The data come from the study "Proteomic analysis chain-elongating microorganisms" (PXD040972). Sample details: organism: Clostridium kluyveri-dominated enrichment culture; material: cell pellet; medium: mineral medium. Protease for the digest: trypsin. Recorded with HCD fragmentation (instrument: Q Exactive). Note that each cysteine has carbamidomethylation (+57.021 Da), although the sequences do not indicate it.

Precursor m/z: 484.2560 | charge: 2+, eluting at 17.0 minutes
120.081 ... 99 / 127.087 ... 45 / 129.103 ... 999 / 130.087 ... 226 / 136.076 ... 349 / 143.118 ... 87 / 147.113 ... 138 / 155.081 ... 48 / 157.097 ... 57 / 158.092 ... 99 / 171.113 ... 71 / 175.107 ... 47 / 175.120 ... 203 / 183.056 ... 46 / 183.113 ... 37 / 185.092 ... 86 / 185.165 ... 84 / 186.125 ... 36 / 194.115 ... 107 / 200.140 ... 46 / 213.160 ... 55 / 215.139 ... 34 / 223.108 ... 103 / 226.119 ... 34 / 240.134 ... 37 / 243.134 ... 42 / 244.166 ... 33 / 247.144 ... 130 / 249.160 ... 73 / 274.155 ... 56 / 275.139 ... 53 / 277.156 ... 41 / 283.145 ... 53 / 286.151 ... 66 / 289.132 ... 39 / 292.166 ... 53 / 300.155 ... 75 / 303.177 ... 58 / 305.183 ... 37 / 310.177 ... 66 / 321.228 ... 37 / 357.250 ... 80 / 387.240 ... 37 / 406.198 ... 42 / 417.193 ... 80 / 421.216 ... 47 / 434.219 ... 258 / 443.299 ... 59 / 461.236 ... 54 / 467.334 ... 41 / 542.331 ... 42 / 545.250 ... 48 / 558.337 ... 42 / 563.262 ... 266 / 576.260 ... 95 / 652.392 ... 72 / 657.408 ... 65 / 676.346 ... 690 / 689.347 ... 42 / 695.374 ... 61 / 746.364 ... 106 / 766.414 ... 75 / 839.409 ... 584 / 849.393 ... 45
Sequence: KYIEMGAR
Probability: 0.99
Alternatives: none
Formula: C42H70N12O12S | Calculated monoisotopic mass: 966.4957 Da | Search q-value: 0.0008
Fragment ions: 136.076 (immonium Y), 158.092 (y1-NH3), 175.120 (y1), 215.139 (int IE-CO), 243.134 (int IE), 249.160 (int YI-CO), 274.155 (b2-H2O), 275.139 (b2-NH3), 277.156 (int YI), 286.151 (y3-NH3), 292.166 (b2), 303.177 (y3), 387.240 (b3-H2O), 406.198 (int YIE), 417.193 (y4-NH3), 434.219 (y4), 545.250 (y5-H2O), 563.262 (y5), 676.346 (y6), 839.409 (y7)